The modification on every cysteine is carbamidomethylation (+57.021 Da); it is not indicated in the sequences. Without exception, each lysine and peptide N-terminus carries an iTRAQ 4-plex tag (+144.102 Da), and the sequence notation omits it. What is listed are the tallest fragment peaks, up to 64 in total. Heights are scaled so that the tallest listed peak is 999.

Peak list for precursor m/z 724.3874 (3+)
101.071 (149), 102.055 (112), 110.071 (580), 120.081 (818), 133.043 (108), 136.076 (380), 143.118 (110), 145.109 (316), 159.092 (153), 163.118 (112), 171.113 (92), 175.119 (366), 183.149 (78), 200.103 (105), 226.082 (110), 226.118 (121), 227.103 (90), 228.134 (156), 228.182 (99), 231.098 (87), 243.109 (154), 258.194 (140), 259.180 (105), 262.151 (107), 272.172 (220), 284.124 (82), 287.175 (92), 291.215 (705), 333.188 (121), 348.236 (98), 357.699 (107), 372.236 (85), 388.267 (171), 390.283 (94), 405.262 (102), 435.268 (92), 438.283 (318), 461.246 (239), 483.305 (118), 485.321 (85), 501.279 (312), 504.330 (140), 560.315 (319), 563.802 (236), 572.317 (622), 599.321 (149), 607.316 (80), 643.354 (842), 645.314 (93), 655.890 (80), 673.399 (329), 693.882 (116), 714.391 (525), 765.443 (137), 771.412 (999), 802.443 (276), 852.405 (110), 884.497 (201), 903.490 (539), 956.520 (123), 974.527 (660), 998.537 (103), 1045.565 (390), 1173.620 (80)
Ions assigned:
175.119 y1 +R
262.151 y2 +S
333.188 y3 +A
461.246 y4 +Q
560.315 y5 +V
673.399 y6 +L
802.443 y7 +E
903.490 y8 +T
974.527 y9 +A
1045.565 y10 +A
1173.620 y11 +Q
258.194 b1 +L
372.236 b2 +N
501.279 b3 +E
572.317 b4 +A
643.354 b5 +A
714.391 b6 +A
771.412 b7 +G
884.497 b8 +L
998.537 b9 +N
956.520 y9-18
143.118 internal-GL-28
171.113 internal-GL
200.103 internal-QA
228.134 internal-LN
231.098 internal-TE
243.109 internal-NQ
101.071 immonium Q
102.055 immonium E
145.109 whole tag
Suggested sequence: LNEAAAGLNQAATELVQASR [high, 99%]
Modified residues: only the fixed ones | Elemental formula: C88[13C]3H155N28[15N]O32 | Calculated mass: 2170.1464 Da | Precursor mass error: -2.8 ppm | Bonds covered: 19 of 19 | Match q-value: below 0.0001 | Source protein: Talin-1 (Tln1, P26039) | Species: Mus musculus | Observed mass: 2170.140 Da | Residues whose order the peaks leave open: none

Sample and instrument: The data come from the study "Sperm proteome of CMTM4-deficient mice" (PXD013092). Biological source: Mus musculus. The sample: material: sperm; itraq mix: Cmtm4 knockout and wild type. Enzyme: trypsin. These spectra were measured on Q Exactive.